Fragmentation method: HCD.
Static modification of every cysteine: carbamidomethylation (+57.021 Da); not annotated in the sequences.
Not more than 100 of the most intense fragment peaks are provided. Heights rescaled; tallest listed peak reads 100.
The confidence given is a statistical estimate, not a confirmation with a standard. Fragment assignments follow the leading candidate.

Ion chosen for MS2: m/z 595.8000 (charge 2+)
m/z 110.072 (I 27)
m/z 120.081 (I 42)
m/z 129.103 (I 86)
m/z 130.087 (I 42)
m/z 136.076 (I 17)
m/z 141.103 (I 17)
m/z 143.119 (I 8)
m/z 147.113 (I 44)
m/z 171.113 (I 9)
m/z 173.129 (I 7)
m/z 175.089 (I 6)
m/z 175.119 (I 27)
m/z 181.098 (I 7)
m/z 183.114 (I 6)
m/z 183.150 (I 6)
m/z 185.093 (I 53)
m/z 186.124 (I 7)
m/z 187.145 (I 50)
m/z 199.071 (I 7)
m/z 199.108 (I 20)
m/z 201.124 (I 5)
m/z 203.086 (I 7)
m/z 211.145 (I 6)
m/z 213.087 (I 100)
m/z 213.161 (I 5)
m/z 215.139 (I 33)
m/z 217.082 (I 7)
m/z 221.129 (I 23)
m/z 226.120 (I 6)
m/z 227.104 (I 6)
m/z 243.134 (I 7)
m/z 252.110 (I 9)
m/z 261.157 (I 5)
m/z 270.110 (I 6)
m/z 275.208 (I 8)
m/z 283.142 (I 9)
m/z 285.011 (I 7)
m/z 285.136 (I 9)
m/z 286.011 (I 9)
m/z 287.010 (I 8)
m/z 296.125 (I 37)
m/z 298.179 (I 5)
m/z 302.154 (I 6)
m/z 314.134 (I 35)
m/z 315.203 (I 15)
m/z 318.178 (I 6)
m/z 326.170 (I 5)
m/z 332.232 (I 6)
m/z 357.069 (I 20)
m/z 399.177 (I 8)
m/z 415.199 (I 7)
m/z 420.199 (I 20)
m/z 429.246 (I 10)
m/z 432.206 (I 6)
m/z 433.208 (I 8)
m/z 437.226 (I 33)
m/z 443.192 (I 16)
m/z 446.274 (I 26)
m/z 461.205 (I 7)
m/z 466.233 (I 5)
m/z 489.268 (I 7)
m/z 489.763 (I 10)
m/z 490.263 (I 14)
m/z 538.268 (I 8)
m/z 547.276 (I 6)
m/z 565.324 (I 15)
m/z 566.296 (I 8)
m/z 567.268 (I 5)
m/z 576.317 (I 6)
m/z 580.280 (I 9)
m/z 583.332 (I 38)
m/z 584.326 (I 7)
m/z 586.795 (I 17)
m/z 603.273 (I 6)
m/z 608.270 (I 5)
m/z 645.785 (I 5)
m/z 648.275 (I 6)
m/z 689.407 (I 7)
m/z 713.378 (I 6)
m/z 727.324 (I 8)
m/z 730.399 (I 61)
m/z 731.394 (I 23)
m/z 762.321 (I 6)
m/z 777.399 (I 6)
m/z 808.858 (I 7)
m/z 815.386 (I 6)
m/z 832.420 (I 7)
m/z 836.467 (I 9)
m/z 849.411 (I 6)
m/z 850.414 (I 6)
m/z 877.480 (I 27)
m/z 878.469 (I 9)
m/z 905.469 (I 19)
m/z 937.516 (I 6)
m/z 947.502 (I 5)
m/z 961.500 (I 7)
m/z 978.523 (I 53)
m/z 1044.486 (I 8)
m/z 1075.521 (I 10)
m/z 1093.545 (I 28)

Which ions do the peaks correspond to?
147.11 y1, 275.21 y2, 332.23 y3, 446.27 y4, 583.33 y5, 730.40 y6, 877.48 y7, 978.52 y8, 489.76 y8++, 1093.55 y9, 547.28 y9++, 213.09 b2, 314.13 b3, 461.21 b4, 608.27 b5, 1044.49 b9, 129.10 y1-H2O, 130.09 y1-NH3, 315.20 y3-NH3, 429.25 y4-NH3, 713.38 y6-NH3, 961.50 y8-NH3, 1075.52 y9-H2O, 538.27 y9-H2O++, 296.13 b3-H2O, 443.19 b4-H2O, 727.32 b6-H2O, 185.09 a2, 433.21 a4, 580.28 a5, 586.80 parent-H2O++, 186.12 int GK, 199.07 int DT-H2O, 217.08 int DT, 252.11 int HN, 285.14 int FH, 399.18 int FHN, 432.21 int FFH, 437.23 int HNGK, 110.07 H immonium, 120.08 F immonium

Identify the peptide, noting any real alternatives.
PDTFFHNGKK (99%)

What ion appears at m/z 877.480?
m/z 877.480, ion y7, the last 7 residues (FFHNGKK), charge 1+.

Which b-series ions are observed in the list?
b2, b3, b4, b5 and b9.

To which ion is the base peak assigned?
That's b2 at m/z 213.087, in other words the first 2 residues (PD), charge 1+.